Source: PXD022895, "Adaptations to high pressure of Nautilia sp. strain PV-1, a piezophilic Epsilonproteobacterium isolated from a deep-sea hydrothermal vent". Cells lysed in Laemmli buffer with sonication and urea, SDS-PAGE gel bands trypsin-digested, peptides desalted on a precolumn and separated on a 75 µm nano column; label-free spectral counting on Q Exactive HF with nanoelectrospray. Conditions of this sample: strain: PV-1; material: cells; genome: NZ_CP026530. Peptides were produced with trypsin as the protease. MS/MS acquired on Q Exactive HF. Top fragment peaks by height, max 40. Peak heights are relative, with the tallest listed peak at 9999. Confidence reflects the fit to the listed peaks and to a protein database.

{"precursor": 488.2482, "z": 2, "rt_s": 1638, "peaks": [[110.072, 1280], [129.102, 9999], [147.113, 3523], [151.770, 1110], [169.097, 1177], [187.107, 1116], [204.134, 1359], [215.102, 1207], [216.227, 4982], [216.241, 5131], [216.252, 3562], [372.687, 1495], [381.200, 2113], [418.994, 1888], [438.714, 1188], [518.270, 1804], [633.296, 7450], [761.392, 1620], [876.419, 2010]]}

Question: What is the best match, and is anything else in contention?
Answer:
- VDKDWQGK [near certain, 99%]

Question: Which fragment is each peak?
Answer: y1-H2O 129.102 | y5 633.296 | y1 147.113 | y6²⁺ 381.200 | y7 876.419 | y4 518.270 | y6 761.392 | y6-NH3²⁺ 372.687 | y2 204.134 | b2 215.102 | y7²⁺ 438.714 | a2 187.107

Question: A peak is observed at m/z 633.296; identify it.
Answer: That peak, m/z 633.296, is y5: the last 5 residues (DWQGK), charge 1+.

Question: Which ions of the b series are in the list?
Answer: b2.